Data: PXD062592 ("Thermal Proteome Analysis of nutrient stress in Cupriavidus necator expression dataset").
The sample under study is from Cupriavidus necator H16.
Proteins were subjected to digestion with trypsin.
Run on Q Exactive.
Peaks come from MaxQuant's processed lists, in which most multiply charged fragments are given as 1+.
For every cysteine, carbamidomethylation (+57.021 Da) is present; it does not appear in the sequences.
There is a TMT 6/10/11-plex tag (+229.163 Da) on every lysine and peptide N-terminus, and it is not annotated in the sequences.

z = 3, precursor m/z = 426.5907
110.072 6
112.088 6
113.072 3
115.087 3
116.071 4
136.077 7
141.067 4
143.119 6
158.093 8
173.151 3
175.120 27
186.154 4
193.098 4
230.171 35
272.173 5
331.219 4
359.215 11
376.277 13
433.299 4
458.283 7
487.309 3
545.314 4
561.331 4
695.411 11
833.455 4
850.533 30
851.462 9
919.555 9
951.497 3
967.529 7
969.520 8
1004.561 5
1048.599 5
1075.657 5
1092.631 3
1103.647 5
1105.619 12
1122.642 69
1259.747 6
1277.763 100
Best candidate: EVSNSKR
How sure: 0.90
Formula: C48[13C]8H98N14[15N]2O17
Precursor error: -0.2 ppm
Intensity explained: 48%
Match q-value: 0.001
Protein: DctP family TRAP transporter solute-binding subunit (H16_A1328, Q0KC03)
Protein positions: 156-162
Protein's organism: Cupriavidus necator
Neutral mass: 1276.750 Da
Peak assignments:
110.072 6 ?
112.088 6 imm(R-NH3)
113.072 3 ?
115.087 3 ?
116.071 4 ?
136.077 7 ?
141.067 4 ?
143.119 6 ?
158.093 8 y1-NH3
173.151 3 ?
175.120 27 y1
186.154 4 ?
193.098 4 ?
230.171 35 cleaved tag
272.173 5 ?
331.219 4 a1
359.215 11 b1
376.277 13 ?
433.299 4 ?
458.283 7 b2
487.309 3 ?
545.314 4 b3
561.331 4 ?
695.411 11 ?
833.455 4 ?
850.533 30 ?
851.462 9 ?
919.555 9 y6
951.497 3 ?
967.529 7 ?
969.520 8 ?
1004.561 5 ?
1048.599 5 ?
1075.657 5 a6
1092.631 3 ?
1103.647 5 b6
1105.619 12 ?
1122.642 69 ?
1259.747 6 ?
1277.763 100 p